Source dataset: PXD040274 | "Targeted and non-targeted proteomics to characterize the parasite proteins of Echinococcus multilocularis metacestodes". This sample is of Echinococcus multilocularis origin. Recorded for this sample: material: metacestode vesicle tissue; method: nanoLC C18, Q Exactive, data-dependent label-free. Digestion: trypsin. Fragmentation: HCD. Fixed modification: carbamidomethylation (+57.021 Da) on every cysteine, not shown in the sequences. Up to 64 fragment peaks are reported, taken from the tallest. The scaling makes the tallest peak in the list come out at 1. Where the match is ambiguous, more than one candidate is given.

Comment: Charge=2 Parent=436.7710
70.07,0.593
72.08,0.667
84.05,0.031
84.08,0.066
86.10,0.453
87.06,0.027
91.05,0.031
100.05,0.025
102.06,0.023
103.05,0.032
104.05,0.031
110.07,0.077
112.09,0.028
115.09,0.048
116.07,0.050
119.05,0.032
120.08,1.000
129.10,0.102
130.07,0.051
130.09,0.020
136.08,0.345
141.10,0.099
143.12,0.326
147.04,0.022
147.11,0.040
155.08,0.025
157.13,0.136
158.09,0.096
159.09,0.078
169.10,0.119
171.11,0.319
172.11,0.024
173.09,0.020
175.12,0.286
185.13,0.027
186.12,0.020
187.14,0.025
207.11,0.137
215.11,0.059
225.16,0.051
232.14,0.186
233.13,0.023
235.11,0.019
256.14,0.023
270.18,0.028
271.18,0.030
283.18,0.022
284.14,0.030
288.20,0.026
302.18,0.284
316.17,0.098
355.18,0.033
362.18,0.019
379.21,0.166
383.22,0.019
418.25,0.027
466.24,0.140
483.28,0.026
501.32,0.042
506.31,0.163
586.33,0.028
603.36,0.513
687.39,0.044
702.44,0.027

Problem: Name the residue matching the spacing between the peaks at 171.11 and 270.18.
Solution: Here the gap is 99.07, a match for valine (V) with its residue mass of 99.07.

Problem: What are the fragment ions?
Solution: 175.12 y1 +R | 288.20 y2 +I | 506.31 y4 +AF | 603.36 y5 +P | 302.18 y5++ | 171.11 b2 +GL | 270.18 b3 +V | 158.09 y1-NH3 | 271.18 y2-NH3 | 418.25 y3-NH3 | 586.33 y5-NH3 | 143.12 a2 | 141.10 PA-CO internal | 169.10 PA internal | 316.17 PAF internal | 70.07 imm. P | 72.08 imm. V | 86.10 imm. L/I | 112.09 imm. R-NH3 | 120.08 imm. F

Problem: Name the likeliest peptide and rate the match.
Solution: GLVPAFIR (almost certain)

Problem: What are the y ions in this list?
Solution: y1, y2, y4 and y5.